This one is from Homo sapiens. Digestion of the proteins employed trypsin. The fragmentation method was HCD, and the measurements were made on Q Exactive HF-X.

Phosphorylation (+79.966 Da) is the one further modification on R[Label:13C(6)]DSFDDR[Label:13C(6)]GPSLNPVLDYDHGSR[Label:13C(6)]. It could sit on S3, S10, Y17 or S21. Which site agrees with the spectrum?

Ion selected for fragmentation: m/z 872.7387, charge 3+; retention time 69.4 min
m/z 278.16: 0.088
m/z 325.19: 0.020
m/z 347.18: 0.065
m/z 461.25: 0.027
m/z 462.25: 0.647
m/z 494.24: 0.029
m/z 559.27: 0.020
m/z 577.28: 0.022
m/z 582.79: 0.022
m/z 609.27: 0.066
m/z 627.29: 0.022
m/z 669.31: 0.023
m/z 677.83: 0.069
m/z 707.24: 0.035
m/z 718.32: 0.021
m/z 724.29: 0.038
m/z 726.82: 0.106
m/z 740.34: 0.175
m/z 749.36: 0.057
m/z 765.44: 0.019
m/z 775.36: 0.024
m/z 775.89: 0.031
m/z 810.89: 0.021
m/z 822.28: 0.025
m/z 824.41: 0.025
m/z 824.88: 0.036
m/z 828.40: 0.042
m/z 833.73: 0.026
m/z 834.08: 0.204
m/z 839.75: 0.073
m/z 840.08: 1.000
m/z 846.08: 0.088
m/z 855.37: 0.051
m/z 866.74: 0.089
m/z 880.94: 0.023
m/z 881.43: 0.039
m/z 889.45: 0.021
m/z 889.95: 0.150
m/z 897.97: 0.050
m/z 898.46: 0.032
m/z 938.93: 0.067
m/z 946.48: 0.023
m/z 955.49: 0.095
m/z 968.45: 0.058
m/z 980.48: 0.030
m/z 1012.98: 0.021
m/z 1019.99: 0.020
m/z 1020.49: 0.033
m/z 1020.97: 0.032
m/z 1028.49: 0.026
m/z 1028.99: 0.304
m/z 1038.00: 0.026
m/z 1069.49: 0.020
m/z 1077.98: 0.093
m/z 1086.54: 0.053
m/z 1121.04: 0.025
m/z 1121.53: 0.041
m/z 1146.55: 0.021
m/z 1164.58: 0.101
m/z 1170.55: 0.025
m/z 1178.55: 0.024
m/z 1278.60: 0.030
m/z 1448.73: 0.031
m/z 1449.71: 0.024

What is seen for y16^2 at 897.97, y17^2 at 955.49 and y19^2 at 1086.54 fits S3 and does not fit S10. S3, not Y17, is consistent with b12^2 at 726.82, y6 at 740.34 and y10 at 1164.58. A modification at S3 accounts for y4 at 462.25, b12^2 at 726.82 and y6 at 740.34, whereas one at S21 does not. The answer is S3, corresponding to R[Label:13C(6)]DS[Phospho]FDDR[Label:13C(6)]GPSLNPVLDYDHGSR[Label:13C(6)].

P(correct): 0.99
Ion assignments:
- p-98^3, 840.08
- y4, 462.25
- b18-98^2, 1028.99
- y6, 740.34
- b16-98^2, 889.95
- b12^2, 726.82
- y10, 1164.58
- y17^2, 955.49
- b18^2, 1077.98
- p-18^3, 866.74
- b2, 278.16
- b12-98^2, 677.83
- b16^2, 938.93
- b5-98, 609.27
- b3-98, 347.18
- y8, 968.45
- y19^2, 1086.54
- y7, 855.37
- y16^2, 897.97
- y20-98^2 iso1, 1121.53
- b15^2, 881.43
- b6-98, 724.29
- b14^2, 824.88
- b5, 707.24
- b14-98^2, 775.89
- y11, 1278.60
- b4-98, 494.24
- y20-98^2, 1121.04
- b6, 822.28
- y21-98^2, 1178.55
- b13^2, 775.36
- y17-18^2, 946.48
- y5, 577.28
- y10^2, 582.79
- y10-18, 1146.55
- y16-17^2, 889.45
- b12-17^2, 718.32
- y18^2, 1012.98
- y5-18, 559.27
- y3, 325.19